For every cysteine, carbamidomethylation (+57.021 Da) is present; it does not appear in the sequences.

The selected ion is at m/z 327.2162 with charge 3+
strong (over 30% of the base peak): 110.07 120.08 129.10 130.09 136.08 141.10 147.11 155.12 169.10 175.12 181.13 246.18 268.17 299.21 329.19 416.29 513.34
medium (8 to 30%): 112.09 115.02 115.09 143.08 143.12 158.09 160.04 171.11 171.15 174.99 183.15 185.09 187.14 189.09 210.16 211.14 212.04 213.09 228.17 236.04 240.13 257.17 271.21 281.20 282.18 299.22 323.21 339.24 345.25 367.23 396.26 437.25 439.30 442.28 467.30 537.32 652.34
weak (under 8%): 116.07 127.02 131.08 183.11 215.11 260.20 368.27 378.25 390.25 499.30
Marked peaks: y1-18 = 129.10 | y1-17 = 130.09 | b3-18^2 = 141.10 | y1 = 147.11 | b2-18 = 210.16 | b2-17 = 211.14 | b2 = 228.17 | APA internal = 240.13 | y2 = 246.18 | y5^2 = 257.17 | VAP internal = 268.17 | a3 = 271.21 | b3-18 = 281.20 | b3-17 = 282.18 | b3 = 299.21 | y3 = 345.25 | PAVV internal = 367.23 | a4 = 368.27 | b4-18 = 378.25 | b4 = 396.26 | y4 = 416.29 | a5 = 439.30 | b5 = 467.30 | y5 = 513.34
Suggested sequence: KVAPAPAVVK [very high]
Molecular formula: C46H82N12O11
Taxon: Mus musculus
Neutral mass: 978.627 Da

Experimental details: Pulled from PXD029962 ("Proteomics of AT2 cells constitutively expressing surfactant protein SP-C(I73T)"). The biological source of the sample is Mus musculus. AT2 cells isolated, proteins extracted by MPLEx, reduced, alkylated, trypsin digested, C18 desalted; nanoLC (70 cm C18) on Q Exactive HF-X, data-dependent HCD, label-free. The sample: strain: C57BL/6J; material: isolated lung alveolar type 2 cells; genotype: Sftpc I73T knock-in (I73T/CreERT). Proteins were proteolysed with trypsin. The peptide ions were fragmented by HCD.